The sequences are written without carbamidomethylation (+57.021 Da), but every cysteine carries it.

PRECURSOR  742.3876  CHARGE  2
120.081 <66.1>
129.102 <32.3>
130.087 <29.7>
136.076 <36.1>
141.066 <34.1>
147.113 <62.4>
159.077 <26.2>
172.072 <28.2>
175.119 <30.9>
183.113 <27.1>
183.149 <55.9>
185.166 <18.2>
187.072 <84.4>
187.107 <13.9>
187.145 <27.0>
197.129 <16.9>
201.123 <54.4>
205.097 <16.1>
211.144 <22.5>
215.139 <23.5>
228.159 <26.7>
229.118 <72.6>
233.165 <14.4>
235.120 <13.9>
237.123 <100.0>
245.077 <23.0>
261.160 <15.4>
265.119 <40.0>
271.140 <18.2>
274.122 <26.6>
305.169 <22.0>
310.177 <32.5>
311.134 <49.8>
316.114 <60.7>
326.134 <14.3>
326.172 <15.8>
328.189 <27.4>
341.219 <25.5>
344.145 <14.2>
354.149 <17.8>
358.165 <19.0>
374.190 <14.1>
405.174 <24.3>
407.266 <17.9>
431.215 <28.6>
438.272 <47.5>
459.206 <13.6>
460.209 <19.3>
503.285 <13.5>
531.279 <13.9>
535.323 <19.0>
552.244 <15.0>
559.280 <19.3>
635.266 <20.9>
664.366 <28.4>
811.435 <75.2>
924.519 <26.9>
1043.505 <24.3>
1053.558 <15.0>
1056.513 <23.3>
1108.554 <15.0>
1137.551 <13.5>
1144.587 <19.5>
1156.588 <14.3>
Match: IDVLDDYQLVYK
P(correct): 0.90
Competing matches: none
PTMs: none
Chemical formula: C69H106N14O22
Monoisotopic mass: 1482.7606 Da
Error: +0.0 ppm
Share of listed intensity explained: 21%
Bonds covered: 5 of 11
Neutral mass: 1482.761 Da
Marked peaks: 229.118 b2 | 147.113 y1 | 201.123 a2 | 136.076 imm Y | 310.177 y2 | 129.102 y1-H2O | 130.087 y1-NH3 | 328.189 b3 | 1043.505 y8 | 1156.588 y9

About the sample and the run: Species in the dataset: Spodoptera frugiperda and Trichoplusia ni. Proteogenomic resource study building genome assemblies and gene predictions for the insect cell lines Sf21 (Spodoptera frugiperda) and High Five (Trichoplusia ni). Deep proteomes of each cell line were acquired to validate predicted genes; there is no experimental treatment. Sample conditions: strain: Sf21; material: cells; extract: tryptic peptides, high pH reversed-phase prefractionated; method: MaxQuant Andromeda peak list, HCD FTMS. Proteolytic enzyme: trypsin. Charge deconvolution was applied to those fragments whose charge was readable.